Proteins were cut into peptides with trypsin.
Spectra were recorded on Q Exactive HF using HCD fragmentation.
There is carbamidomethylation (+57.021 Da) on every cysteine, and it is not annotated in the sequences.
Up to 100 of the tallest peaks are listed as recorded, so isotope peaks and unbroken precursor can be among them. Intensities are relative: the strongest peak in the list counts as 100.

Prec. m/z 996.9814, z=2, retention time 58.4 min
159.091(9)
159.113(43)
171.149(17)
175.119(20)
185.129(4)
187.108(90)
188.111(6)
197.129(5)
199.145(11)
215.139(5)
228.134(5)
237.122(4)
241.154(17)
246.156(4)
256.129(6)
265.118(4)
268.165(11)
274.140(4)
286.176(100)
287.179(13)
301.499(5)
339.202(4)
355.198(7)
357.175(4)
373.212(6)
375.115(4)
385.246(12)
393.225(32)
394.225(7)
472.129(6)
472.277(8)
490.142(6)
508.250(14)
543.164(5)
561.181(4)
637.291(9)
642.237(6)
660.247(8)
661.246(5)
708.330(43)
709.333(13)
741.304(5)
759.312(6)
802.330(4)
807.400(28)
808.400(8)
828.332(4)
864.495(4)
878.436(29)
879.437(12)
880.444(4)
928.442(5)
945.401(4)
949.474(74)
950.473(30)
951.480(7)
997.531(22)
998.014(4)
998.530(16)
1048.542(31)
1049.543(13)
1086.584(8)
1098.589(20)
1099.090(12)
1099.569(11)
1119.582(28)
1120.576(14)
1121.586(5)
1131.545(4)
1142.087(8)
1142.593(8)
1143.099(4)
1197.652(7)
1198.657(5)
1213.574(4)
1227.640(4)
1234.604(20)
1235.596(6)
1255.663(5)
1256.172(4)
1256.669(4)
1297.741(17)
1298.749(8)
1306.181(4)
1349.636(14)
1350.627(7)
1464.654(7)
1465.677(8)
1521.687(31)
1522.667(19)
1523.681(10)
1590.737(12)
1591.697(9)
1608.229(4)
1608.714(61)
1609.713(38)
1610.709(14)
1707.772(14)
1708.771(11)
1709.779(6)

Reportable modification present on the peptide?
Modifications to report: none.

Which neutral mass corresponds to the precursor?
With 1.00728 as the proton mass, (m/z − 1.00728) × 2 = 1991.948 Da.

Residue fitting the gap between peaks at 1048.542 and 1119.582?
The residue mass of alanine (A) is 71.037, which matches the gap of 71.040.

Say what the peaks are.
175.12: y(1) | 246.16: y(2) | 393.23: y(3) | 508.25: y(4) | 637.29: y(5) | 708.33: y(6) | 807.40: y(7) | 878.44: y(8) | 949.47: y(9) | 1048.54: y(10) | 1119.58: y(11) | 1234.60: y(12) | 1349.64: y(13) | 1464.65: y(14) | 1521.69: y(15) | 1608.71: y(16) | 1707.77: y(17) | 187.11: b(2) | 286.18: b(3) | 385.25: b(4) | 472.28: b(5) | 1591.70: y(16)-NH3 | 268.17: b(3)-H2O | 159.11: a(2) | 171.15: VV-CO internal | 199.15: VV internal | 357.18: DAVA internal | 375.12: SGDD internal | 188.11: b(2) 13C | 287.18: b(3) 13C | 394.23: y(3) 13C | 709.33: y(6) 13C | 808.40: y(7) 13C | 879.44: y(8) 13C | 880.44: y(8) 13C2 | 950.47: y(9) 13C | 951.48: y(9) 13C2 | 1049.54: y(10) 13C | 1120.58: y(11) 13C | 1121.59: y(11) 13C2 | 1609.71: y(16) 13C | 1610.71: y(16) 13C2 | 1708.77: y(17) 13C | 1709.78: y(17) 13C2

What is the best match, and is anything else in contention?
SVVVSGDDDAVAAVAEDFAR
Estimated confidence: secure, 99%

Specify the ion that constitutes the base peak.
Ion b(3) is the peak at m/z 286.176: the first 3 residues (SVV), charge 1+.

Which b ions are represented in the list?
b2, b3, b4 and b5.

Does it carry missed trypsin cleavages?
No missed sites.